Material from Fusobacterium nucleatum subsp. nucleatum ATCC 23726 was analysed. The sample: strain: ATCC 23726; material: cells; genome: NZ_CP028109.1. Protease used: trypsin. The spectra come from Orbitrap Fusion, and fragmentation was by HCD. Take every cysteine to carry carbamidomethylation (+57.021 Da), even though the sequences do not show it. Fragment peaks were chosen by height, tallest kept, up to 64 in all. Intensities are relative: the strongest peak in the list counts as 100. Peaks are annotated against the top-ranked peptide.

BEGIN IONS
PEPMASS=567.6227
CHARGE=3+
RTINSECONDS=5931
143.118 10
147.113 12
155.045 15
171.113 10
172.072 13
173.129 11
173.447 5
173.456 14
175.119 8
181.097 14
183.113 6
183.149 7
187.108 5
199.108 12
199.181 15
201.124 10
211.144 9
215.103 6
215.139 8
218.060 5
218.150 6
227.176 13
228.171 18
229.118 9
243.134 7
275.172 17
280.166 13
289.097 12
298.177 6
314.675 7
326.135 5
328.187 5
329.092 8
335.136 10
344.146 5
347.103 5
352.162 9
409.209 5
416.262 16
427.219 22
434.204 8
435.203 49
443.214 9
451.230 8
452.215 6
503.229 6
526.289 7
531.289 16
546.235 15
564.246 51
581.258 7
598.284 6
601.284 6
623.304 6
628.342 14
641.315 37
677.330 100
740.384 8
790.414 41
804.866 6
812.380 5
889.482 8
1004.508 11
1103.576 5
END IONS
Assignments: {"147.113": "y1", "218.150": "y2", "275.172": "y3", "435.203": "y4", "564.246": "y5", "677.330": "y6", "790.414": "y7", "889.482": "y8", "1004.508": "y9", "1103.576": "y10", "172.072": "b2", "598.284": "b6", "812.380": "b8", "201.124": "y2-NH3", "546.235": "y5-H2O", "155.045": "b2-NH3", "352.162": "b4-H2O", "451.230": "b5-H2O", "452.215": "b5-NH3", "581.258": "b6-NH3", "171.113": "internal-PT-CO", "181.097": "internal-PT-H2O", "187.108": "internal-VD-CO", "199.108": "internal-PT", "199.181": "internal-IL-CO", "215.103": "internal-VD", "215.139": "internal-LE-CO", "218.060": "internal-CG", "227.176": "internal-IL", "229.118": "internal-VE", "243.134": "internal-LE", "280.166": "internal-PTV-H2O", "289.097": "internal-CGA", "298.177": "internal-PTV", "326.135": "internal-EVD-H2O", "328.187": "internal-VEV", "329.092": "internal-ECG-H2O", "344.146": "internal-EVD", "347.103": "internal-ECG", "427.219": "internal-PTVE", "443.214": "internal-VEVD", "526.289": "internal-PTVEV", "641.315": "internal-PTVEVD"}
ID: GNPTVEVDVILECGAK
Estimated confidence: 0.99
Modified residues: only the fixed ones
Chemical formula: C72H121N19O26S
Calculated mass: 1699.8451 Da
Share of listed intensity explained: 77%
Bonds covered: 11 of 15
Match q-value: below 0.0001
Organism: Fusobacterium nucleatum
Order taken from the database: G1-N2, P3-E6